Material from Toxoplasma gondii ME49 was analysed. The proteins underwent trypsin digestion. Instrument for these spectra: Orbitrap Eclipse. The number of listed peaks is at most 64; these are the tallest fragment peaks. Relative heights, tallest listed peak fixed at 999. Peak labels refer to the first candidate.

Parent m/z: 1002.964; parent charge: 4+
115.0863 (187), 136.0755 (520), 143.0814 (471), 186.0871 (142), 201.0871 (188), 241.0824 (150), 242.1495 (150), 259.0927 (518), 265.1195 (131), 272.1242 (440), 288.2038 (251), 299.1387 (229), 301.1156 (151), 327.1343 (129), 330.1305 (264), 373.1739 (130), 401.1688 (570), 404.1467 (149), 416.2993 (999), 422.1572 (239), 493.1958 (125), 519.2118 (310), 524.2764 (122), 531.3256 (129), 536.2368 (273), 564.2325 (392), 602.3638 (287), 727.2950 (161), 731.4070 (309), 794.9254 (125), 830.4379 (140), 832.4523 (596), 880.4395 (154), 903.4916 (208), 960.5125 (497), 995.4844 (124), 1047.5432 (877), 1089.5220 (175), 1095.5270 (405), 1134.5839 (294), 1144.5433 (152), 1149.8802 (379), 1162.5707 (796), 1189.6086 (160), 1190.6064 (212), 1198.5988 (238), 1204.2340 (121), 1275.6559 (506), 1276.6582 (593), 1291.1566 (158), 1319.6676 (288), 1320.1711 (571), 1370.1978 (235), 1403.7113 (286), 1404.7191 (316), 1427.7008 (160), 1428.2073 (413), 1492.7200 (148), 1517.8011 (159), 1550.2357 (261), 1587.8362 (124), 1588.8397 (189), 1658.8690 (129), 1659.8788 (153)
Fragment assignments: 416.2993 -> y3, 531.3256 -> y4, 602.3638 -> y5, 731.4070 -> y6, 832.4523 -> y7, 903.4916 -> y8, 960.5125 -> y9, 1047.5432 -> y10, 524.2764 -> y10²⁺, 1162.5707 -> y11, 1275.6559 -> y12, 1403.7113 -> y13, 1587.8362 -> y15, 1658.8690 -> y16, 143.0814 -> b2, 272.1242 -> b3, 401.1688 -> b4, 564.2325 -> b5, 727.2950 -> b6, 1189.6086 -> y22-NH3²⁺, 115.0863 -> a2, 373.1739 -> a4, 536.2368 -> a5, 186.0871 -> int. GQ, 201.0871 -> int. AE, 241.0824 -> int. EE-H2O, 242.1495 -> int. LQ, 259.0927 -> int. EE, 299.1387 -> int. YY-CO, 301.1156 -> int. GQD, 327.1343 -> int. YY, 330.1305 -> int. AEE, 404.1467 -> int. EEY-H2O, 422.1572 -> int. EEY, 493.1958 -> int. AEEY, 136.0755 -> imm Y, 1276.6582 -> y12 M+1, 1404.7191 -> y13 M+1, 1588.8397 -> y15 M+1, 1659.8788 -> y16 M+1
Best candidate: AAEEYYGQDEDTGGQQTEQHLAALQLDSGATEADIRK (secure)
Elemental formula: C167H258N48O67 | Cleavages seen: 18 of 36 | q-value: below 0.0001 | Neutral mass: 4007.827 Da